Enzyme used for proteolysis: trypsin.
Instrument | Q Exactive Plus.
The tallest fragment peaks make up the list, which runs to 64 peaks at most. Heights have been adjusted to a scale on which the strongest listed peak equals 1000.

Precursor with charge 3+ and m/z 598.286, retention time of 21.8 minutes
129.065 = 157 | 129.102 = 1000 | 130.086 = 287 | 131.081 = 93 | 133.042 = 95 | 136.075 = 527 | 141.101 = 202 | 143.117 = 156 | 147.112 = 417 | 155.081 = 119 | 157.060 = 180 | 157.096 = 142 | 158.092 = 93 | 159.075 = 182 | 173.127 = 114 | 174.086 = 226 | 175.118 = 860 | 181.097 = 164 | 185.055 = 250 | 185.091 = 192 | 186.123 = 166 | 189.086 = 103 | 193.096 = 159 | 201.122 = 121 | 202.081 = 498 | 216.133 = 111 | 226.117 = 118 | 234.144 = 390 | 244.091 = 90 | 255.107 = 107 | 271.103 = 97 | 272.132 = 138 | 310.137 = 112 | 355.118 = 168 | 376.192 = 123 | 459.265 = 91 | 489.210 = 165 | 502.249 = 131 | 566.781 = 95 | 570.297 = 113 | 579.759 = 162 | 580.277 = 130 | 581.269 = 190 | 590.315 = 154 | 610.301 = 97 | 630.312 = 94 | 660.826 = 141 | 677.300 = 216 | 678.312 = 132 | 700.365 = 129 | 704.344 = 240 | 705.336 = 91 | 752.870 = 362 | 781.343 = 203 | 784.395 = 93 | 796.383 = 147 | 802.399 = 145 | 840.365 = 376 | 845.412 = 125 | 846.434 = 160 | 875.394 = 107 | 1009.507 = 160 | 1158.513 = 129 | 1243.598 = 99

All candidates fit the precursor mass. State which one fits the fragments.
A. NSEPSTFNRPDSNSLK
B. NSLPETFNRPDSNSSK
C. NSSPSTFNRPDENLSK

C; NSSPSTFNRPDENLSK.

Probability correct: 0.99
Peak assignments: 129.10 is y1-H2O; 130.09 is y1-NH3; 147.11 is y1; 174.09 is a2; 185.06 is b2-NH3; 202.08 is b2; 216.13 is y2-H2O; 234.14 is y2; 271.10 is b3-H2O; 502.25 is y13+++; 590.32 is y5; 610.30 is y10++; 660.83 is y11++; 704.34 is y12++; 705.34 is y6; 752.87 is y13++; 796.38 is y14++; 802.40 is y7